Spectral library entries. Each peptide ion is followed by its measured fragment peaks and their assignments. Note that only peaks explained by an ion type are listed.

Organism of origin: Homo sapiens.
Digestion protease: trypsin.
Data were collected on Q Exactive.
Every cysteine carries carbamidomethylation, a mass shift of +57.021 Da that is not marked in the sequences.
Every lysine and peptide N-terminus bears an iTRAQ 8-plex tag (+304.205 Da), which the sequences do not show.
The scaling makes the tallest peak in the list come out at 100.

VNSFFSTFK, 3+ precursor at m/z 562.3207
305.209/21 = cleaved tag
404.277/35 = b1
451.315/100 = y1
518.321/27 = b2
577.355/6 = a3
587.342/32 = b3-H2O
598.383/23 = y2
605.353/39 = b3
699.431/6 = y3
724.424/14 = a4
734.415/14 = b4-H2O
752.421/25 = b4
786.461/8 = y4
968.507/5 = b6-H2O
How sure: 0.99

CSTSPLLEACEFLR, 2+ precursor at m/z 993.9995
133.043/14 = imm(C(cam))
158.092/19 = y1-NH3
175.119/100 = y1
183.149/27 = internal PL-CO
211.145/19 = internal PL
271.177/13 = y2-NH3
288.202/14 = y2
290.081/14 = internal CE
305.210/42 = cleaved tag
435.271/38 = y3
437.246/39 = a1
465.241/83 = b1
524.280/15 = a2
534.266/18 = b2-H2O
552.275/25 = b2
635.310/22 = b3-H2O
653.320/24 = b3
712.356/19 = a4
722.342/29 = b4-H2O
724.343/13 = y5
740.352/34 = b4
795.382/73 = y6
924.423/42 = y7
950.492/31 = b6
1037.508/29 = y8
1063.572/21 = b7
1247.647/86 = y10
1334.678/38 = y11
1435.733/26 = y12
1522.761/47 = y13
How sure: 0.99